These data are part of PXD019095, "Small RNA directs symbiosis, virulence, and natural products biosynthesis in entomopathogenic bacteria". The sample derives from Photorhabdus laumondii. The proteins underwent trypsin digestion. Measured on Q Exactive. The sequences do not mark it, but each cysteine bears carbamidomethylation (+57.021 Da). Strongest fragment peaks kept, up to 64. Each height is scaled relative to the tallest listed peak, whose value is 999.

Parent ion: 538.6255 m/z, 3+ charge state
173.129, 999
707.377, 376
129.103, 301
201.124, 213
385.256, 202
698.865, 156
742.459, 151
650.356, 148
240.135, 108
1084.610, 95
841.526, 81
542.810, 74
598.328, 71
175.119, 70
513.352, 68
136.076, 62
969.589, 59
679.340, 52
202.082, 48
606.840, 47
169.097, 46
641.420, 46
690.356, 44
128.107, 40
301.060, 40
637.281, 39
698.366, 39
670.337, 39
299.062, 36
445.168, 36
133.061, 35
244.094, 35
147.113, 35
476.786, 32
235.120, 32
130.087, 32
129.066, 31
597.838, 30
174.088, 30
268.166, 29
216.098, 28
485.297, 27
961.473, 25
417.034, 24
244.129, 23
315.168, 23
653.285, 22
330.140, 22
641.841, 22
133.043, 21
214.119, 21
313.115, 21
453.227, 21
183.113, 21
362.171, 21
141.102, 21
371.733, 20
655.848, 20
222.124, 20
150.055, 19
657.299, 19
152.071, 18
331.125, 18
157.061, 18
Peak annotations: 175.119 -> y1 +R, 385.256 -> y3 +PL, 513.352 -> y4 +K, 742.459 -> y6 +TQ, 371.733 -> y6^2+, 841.526 -> y7 +V, 969.589 -> y8 +Q, 485.297 -> y8^2+, 1084.610 -> y9 +D, 542.810 -> y9^2+, 606.840 -> y10^2+ +Q, 650.356 -> y11^2+ +S, 707.377 -> y12^2+ +N, 201.124 -> b2 +TV, 315.168 -> b3 +N, 476.786 -> y8-NH3^2+, 597.838 -> y10-H2O^2+, 598.328 -> y10-NH3^2+, 641.841 -> y11-NH3^2+, 698.366 -> y12-H2O^2+, 698.865 -> y12-NH3^2+, 183.113 -> b2-H2O, 173.129 -> a2, 174.088 -> internal NS-CO, 202.082 -> internal NS, 214.119 -> internal VN, 216.098 -> internal SQ, 244.094 -> internal QD, 313.115 -> internal SQD-H2O, 330.140 -> internal NSQ, 331.125 -> internal SQD, 445.168 -> internal NSQD
Likeliest peptide: TVNSQDQVTQKPLR - confident
Mass error: +0.9 ppm | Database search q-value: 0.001 | Taxon: Photorhabdus laumondii | Measured neutral mass: 1612.855 Da